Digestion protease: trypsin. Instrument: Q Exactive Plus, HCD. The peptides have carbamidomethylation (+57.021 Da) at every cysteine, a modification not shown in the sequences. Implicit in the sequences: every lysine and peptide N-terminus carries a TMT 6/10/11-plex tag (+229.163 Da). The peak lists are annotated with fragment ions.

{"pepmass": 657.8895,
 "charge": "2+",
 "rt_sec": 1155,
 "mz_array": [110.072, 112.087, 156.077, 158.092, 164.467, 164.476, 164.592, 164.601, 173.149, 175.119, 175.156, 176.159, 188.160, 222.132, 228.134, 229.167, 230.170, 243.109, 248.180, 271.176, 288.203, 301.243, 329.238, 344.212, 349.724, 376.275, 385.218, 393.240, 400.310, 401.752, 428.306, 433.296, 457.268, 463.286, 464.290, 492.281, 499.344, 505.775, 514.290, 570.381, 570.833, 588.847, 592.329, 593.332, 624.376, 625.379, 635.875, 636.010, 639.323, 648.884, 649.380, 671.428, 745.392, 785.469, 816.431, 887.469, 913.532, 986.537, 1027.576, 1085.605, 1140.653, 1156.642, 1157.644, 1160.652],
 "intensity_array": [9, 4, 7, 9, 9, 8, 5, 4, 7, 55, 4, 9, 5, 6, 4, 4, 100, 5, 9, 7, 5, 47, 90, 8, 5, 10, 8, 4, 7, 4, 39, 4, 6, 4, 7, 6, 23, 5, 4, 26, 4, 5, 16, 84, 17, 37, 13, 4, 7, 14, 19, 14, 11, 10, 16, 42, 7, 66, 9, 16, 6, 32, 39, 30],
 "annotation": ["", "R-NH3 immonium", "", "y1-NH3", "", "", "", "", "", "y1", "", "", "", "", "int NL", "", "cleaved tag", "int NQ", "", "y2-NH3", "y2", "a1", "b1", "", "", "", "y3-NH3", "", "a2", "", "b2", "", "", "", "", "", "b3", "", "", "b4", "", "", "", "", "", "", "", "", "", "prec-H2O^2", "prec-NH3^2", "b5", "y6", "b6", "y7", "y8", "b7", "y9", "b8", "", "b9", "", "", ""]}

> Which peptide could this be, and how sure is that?
VVAATNQNLR (99%)

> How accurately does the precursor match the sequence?
Calculated m/z: 657.8882; error: +2.0 ppm.

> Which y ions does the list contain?
y1, y2, y6, y7, y8 and y9.

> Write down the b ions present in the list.
b1, b2, b3, b4, b5, b6, b7, b8 and b9.

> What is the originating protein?
Sigma-54-dependent Fis family transcriptional regulator (E8L03_17315, A0ABX6NLL5), residues 403 to 412; it is shared, with other genes numbering 1.